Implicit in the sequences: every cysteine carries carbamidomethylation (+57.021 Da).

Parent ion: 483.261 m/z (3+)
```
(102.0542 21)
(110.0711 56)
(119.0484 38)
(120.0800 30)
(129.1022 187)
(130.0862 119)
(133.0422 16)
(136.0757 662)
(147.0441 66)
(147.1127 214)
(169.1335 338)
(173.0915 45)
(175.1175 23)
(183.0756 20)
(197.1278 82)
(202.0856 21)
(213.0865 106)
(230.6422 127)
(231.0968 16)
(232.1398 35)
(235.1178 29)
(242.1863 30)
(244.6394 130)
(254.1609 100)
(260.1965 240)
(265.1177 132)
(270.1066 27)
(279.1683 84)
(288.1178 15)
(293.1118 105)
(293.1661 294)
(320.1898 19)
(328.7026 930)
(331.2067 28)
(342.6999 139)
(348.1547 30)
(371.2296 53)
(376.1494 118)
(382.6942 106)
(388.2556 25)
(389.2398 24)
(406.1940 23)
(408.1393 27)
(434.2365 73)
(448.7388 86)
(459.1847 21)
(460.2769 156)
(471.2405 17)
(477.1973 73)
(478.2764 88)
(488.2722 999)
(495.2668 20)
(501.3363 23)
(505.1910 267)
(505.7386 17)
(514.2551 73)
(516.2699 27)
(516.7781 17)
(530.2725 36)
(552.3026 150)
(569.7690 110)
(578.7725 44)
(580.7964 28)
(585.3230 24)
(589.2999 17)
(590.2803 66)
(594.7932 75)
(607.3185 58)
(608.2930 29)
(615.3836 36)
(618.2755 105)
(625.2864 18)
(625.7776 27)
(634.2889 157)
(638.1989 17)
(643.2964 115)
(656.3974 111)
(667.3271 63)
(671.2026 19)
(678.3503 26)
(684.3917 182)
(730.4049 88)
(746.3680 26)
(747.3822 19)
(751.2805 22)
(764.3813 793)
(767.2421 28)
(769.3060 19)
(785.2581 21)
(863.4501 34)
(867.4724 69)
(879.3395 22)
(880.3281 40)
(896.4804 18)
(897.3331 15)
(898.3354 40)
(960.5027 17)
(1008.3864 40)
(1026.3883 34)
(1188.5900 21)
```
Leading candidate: PRPHPVPDYELK (99%)
Modifications: none; Formula: C67H102N18O18; Explained intensity: 67%
Fragment matches: 488.27 is b4, 764.38 is y6, 136.08 is immonium Y, 169.13 is int PV-CO, 293.17 is b5^2, 505.19 is int PDYE, 260.20 is y2, 147.11 is y1, 129.10 is y1-H2O, 684.39 is b6, 460.28 is a4, 552.30 is y4, 342.70 is b6^2, 265.12 is int YE-CO, 244.64 is b4^2, 130.09 is y1-NH3, 376.15 is int PDY, 656.40 is a6, 382.69 is y6^2, 213.09 is int PD, 618.28 is int PDYEL, 293.11 is int YE, 254.16 is b2, 448.74 is b8^2, 197.13 is int PV, 594.79 is b10^2, 667.33 is y5, 110.07 is immonium H, 371.23 is y3-H2O, 530.27 is b9^2, 863.45 is y7, 242.19 is y2-H2O, 235.12 is int PH, 408.14 is int DYE, 746.37 is y6-H2O, 389.24 is y3, 585.32 is b5, 406.19 is int YEL, 102.05 is immonium E, 896.48 is b8, 960.50 is y8, 589.30 is y10-NH3^2, 471.24 is b4-NH3

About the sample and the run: Sample details: run type: standard. Method used for fragmentation: HCD. Origin: chemical peptide synthesis.